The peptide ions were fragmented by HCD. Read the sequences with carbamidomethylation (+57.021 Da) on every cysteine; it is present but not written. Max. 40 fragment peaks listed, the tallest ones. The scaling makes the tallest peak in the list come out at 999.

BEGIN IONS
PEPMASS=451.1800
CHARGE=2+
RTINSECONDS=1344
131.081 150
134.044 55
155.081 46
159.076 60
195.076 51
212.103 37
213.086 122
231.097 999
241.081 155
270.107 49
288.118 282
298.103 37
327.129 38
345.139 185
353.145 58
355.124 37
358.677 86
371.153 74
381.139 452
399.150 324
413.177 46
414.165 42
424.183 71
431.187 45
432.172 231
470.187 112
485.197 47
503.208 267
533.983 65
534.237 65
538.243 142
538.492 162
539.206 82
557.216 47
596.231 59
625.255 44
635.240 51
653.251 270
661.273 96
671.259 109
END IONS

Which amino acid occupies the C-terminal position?
Aspartate, D.

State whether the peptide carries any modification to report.
Yes. The peptide carries the following: cyclisation to pyroglutamate on the N-terminus.

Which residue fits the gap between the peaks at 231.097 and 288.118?
The gap equals 57.021 and corresponds to glycine (G), which has a residue mass of 57.021.

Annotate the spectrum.
231.097: y2
381.139: b4-H2O
399.150: b4
288.118: y3
653.251: b8-H2O
503.208: y6
432.172: y5
345.139: y4
241.081: b2
131.081: int. GT-CO
213.086: a2
470.187: b5
671.259: b8
661.273: y8
539.206: b6-H2O
371.153: a4
159.076: int. GT
596.231: b7-H2O
134.044: y1
270.107: a3
485.197: y6-H2O
557.216: b6
155.081: int. GP
414.165: y5-H2O
327.129: y4-H2O
212.103: int. GGP
298.103: b3

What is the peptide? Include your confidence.
* [Gln->pyro-Glu]-QEGTASGGPD | very strong, 99%

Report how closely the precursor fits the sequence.
That is an error of -0.7 ppm, since the calculated m/z is 451.1803.

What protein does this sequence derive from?
Protein VAC14 homolog (VAC14, Q08AM6), residues 360 to 369.

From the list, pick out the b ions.
b2, b3, b4, b5, b6 and b8.